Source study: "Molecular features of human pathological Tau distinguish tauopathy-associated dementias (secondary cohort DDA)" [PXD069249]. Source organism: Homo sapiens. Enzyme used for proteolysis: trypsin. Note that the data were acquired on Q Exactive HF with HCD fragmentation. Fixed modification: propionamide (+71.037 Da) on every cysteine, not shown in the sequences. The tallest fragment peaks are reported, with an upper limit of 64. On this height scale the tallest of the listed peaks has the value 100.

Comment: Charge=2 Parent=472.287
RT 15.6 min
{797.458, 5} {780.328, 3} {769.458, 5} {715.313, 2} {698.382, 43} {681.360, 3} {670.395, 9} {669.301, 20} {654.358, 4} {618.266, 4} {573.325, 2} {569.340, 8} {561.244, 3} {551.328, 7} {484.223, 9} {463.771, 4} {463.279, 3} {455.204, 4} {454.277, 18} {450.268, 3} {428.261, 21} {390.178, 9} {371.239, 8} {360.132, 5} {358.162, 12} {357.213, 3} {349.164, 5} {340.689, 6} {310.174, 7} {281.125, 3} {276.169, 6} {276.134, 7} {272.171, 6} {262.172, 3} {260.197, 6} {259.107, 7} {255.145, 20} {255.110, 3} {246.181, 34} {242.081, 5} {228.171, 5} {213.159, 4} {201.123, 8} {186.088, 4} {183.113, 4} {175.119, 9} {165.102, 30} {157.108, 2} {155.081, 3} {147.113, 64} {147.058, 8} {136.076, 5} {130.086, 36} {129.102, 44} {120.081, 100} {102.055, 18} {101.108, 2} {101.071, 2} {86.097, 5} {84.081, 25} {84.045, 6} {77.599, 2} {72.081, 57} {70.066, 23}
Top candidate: RLTGLLDR
Estimated confidence: 45%
Next best: another sequence or form (prob. 55%)
What each peak is: b4 at 428.261, y1 at 175.119, b3 at 371.239, L/I immonium at 86.097, b7 at 769.458, prec-NH3^2+ at 463.771, b5-H2O^2+ at 262.172, prec-H2O^2+ at 463.279, y1-H2O at 157.108